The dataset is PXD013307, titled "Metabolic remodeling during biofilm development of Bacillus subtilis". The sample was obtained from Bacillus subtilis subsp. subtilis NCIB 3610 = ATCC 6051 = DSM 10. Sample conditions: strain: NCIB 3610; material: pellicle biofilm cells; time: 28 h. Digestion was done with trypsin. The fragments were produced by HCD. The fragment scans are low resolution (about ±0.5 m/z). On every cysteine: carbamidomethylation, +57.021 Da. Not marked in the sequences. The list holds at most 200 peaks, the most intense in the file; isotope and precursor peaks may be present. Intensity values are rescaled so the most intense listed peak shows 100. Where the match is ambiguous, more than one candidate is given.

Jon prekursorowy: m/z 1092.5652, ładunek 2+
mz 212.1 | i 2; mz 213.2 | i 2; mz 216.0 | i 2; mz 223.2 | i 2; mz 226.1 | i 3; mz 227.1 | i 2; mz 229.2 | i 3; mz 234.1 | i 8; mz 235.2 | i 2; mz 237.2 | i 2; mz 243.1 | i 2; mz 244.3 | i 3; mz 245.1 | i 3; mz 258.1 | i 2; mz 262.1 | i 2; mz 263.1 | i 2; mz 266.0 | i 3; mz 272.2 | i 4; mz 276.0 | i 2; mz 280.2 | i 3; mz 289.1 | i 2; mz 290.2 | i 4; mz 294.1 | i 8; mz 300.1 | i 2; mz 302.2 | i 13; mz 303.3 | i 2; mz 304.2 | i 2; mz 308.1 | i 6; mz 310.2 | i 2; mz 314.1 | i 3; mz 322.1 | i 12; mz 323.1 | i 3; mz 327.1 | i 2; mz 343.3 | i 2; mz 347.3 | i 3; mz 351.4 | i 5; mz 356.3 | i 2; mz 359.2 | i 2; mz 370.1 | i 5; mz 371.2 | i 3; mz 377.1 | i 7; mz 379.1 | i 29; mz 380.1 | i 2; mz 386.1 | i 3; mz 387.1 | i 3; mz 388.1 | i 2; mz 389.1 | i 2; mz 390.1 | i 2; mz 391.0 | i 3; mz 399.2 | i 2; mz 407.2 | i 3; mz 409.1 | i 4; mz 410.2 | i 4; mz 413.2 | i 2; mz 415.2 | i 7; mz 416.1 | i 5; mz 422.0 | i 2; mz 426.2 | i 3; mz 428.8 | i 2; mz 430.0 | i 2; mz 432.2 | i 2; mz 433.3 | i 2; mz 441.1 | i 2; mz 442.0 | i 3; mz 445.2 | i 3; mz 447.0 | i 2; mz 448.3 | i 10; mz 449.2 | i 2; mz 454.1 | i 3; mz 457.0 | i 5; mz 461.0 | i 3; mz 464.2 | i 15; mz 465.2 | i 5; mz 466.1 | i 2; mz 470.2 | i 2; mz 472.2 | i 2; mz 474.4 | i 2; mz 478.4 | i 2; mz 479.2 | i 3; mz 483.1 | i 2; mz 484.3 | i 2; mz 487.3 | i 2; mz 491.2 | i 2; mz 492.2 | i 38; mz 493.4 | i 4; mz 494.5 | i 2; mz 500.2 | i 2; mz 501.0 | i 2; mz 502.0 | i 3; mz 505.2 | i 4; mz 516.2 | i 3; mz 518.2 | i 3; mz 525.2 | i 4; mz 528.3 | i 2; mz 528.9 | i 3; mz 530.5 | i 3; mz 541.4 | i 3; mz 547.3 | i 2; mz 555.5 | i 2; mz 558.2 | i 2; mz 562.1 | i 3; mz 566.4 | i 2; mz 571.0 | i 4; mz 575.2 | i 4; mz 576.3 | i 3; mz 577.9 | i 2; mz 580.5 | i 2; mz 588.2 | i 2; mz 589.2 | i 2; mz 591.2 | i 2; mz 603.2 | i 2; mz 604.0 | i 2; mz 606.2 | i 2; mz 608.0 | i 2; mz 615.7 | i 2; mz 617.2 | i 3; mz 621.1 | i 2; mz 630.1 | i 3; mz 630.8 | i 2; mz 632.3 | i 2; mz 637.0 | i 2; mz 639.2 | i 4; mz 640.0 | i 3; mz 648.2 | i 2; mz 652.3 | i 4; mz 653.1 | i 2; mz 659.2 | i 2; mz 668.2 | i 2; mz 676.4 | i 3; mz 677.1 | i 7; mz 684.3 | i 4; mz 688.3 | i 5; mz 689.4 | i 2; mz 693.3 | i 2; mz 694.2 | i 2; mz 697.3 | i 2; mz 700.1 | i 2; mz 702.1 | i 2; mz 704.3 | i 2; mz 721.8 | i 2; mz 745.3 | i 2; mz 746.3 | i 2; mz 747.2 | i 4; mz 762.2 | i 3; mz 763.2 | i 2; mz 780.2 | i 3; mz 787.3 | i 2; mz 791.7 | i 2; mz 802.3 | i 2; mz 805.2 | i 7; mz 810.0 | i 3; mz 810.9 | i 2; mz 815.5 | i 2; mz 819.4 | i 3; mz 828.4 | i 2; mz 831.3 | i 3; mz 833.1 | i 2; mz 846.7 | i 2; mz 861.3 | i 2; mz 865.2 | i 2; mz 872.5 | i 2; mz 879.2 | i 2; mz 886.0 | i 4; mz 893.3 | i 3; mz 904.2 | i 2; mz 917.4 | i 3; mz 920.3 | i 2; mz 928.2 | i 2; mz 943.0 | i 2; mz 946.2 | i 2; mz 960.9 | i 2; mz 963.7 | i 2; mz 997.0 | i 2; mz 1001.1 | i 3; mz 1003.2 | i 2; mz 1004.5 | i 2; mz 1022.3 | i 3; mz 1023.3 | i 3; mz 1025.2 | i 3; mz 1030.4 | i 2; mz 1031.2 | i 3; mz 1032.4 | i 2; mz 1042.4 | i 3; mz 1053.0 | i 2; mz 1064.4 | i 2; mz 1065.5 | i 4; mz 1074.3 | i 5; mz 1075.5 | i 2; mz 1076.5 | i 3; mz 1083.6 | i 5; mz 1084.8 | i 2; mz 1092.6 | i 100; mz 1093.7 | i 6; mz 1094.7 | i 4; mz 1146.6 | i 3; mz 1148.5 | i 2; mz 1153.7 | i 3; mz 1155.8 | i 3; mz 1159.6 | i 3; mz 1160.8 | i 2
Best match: IAHGLPVGGDLEYADEVTLSK
Est. probability: 99%
PTMs: none
Theoretical neutral mass: 2183.1110 Da
Error: +2.2 ppm
Protein: Recombination protein RecR (recR, P24277)
Protein positions: 170-190
Order taken from the database: I1-H3, P6-V7, G8-D10, L11-E12, Y13-D15, S20-K21
Labelled peaks:
234.1,y(2)
294.1,a(3)
304.2,b(3)-H2O
322.1,b(3)
347.3,y(3)
379.1,b(4)
380.1,b(4) iso1
448.3,y(4)
449.2,y(4) iso1
464.2,a(5)
492.2,b(5)
493.4,b(5) iso1
547.3,y(5)
676.4,y(6)
688.3,b(7)
689.4,b(7) iso1
917.4,b(10)
1083.6,p-H2O++
1159.6,b(12)
1160.8,b(12) iso1